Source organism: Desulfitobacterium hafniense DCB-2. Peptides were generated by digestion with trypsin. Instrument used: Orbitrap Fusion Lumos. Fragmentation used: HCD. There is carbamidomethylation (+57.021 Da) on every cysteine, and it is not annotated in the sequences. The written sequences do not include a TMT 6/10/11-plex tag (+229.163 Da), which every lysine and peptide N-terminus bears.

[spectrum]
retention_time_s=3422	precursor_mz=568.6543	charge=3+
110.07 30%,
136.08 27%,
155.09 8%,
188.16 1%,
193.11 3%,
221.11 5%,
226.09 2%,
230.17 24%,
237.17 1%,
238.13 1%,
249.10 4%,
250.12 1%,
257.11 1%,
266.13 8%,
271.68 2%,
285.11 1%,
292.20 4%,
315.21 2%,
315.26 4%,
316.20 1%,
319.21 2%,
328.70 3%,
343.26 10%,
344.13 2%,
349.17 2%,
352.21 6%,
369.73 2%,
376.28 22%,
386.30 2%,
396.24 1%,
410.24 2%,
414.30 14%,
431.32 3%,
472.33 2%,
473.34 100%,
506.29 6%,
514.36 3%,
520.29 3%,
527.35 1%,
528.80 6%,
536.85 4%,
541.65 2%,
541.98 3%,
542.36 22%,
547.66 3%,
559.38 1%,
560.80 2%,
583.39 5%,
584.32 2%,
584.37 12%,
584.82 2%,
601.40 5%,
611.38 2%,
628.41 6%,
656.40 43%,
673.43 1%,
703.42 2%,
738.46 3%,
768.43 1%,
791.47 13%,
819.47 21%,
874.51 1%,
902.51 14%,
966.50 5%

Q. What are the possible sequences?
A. LAQNYM(+15.99)HQPK, 99%

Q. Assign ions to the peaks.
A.
immonium H	110.07
immonium Y	136.08
cleaved tag	230.17
y2^2+	237.17
internal HQ-CO	238.13
internal M(+15.99)H-CO	257.11
internal HQ	266.13
internal M(+15.99)H	285.11
a1	315.26
b1	343.26
y4^2+	369.73
y1	376.28
a2	386.30
b2	414.30
y2	473.34
a3	514.36
b3	542.36
y3-H2O	583.39
y3-NH3	584.37
y3	601.40
a4	628.41
b4	656.40
y4	738.46
a5	791.47
b5	819.47
b6-CH4SO	902.51
b6	966.50

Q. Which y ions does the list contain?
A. y1, y2, y3 and y4.

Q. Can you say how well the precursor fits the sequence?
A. From the calculated m/z, 568.6483, an error of +10.6 ppm follows.

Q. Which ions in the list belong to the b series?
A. b1, b2, b3, b4, b5 and b6.